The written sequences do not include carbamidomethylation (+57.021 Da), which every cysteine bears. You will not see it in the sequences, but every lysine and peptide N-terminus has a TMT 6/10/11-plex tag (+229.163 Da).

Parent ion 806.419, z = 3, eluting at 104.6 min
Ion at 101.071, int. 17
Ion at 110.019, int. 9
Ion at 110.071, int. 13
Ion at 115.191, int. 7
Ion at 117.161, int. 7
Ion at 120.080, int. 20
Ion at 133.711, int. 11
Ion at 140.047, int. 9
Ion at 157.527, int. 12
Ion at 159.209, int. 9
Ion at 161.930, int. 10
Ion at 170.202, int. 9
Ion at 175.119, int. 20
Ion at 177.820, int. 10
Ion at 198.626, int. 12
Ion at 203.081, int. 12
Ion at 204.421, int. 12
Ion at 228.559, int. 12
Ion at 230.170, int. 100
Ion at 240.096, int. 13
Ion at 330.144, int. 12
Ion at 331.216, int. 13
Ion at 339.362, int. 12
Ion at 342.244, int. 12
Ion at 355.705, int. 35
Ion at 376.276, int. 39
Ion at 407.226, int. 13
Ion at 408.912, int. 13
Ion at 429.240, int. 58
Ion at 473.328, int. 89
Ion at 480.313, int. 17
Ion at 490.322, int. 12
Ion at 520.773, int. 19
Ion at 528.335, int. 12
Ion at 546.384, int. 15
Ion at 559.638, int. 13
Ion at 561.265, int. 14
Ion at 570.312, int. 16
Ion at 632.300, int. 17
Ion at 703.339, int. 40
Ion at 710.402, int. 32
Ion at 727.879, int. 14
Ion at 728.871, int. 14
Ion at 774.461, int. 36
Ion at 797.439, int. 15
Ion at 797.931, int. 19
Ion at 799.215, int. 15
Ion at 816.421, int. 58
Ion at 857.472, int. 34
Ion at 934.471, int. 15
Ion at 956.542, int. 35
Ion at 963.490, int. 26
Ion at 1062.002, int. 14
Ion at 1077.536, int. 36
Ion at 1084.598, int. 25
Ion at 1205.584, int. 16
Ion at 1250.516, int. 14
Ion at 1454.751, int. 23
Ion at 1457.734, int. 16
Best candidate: IHTEFVQQQNFLAAEEQR, 0.99
Modified residues: only the fixed ones
Elemental formula: C104[13C]4H166N29[15N]O33
Monoisotopic mass: 2416.2338 Da
Share of listed intensity explained: 52%
Bond coverage: 13 of 17
Order not shown by the fragments: I1-H2, T3-E4, E15-Q17
Annotation:
mz,ion
101.071,Imm-Q
110.071,Imm-H
120.080,Imm-F
175.119,y1+
230.170,tag ion
355.705,b4++
429.240,b5++
480.313,b2+
561.265,y4+
632.300,y5+
703.339,y6+
710.402,b4+
727.879,b10++
816.421,y7+
857.472,b5+
956.542,b6+
963.490,y8+
1077.536,y9+
1084.598,b7+
1205.584,y10+
1454.751,b10+

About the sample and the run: Source organism: Felis catus. Sample conditions: material: kidney cortex. Cleavage enzyme: trypsin. The peptides were measured on Orbitrap Fusion Lumos.